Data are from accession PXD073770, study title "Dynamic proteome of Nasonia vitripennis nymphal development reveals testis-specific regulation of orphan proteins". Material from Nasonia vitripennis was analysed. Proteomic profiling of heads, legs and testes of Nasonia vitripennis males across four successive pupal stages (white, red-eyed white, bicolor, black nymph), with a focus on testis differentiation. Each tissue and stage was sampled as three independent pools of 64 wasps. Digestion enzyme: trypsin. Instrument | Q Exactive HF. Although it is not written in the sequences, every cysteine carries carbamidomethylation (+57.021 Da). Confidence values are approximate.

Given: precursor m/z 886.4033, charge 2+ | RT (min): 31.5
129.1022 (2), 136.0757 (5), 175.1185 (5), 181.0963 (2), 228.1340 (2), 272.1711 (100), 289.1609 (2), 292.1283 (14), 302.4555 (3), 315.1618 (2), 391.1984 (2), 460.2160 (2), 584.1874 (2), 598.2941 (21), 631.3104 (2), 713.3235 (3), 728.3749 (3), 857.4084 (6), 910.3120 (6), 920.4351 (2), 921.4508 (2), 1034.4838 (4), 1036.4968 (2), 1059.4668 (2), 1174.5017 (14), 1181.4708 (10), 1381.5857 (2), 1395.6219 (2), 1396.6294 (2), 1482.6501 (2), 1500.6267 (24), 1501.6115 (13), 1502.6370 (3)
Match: YQVSIHESDDPNDPR
Confidence: highly likely, 90%
Modifications: none
Calculated mass: 1770.7809 Da
Precursor error: +6.3 ppm
Matched intensity: 81%
Backbone bonds with an ion: 9 of 14
Marked peaks:
129.1022 2 unknown
136.0757 5 imm. Y
175.1185 5 y1
181.0963 2 unknown
228.1340 2 int. QV
272.1711 100 y2
289.1609 2 unknown
292.1283 14 b2
302.4555 3 unknown
315.1618 2 unknown
391.1984 2 b3
460.2160 2 b4-18
584.1874 2 unknown
598.2941 21 y5
631.3104 2 unknown
713.3235 3 y6
728.3749 3 b6
857.4084 6 b7
910.3120 6 unknown
920.4351 2 unknown
921.4508 2 unknown
1034.4838 4 unknown
1036.4968 2 unknown
1059.4668 2 b9
1174.5017 14 b10
1181.4708 10 y10
1381.5857 2 y12
1395.6219 2 unknown
1396.6294 2 unknown
1482.6501 2 unknown
1500.6267 24 b13
1501.6115 13 unknown
1502.6370 3 unknown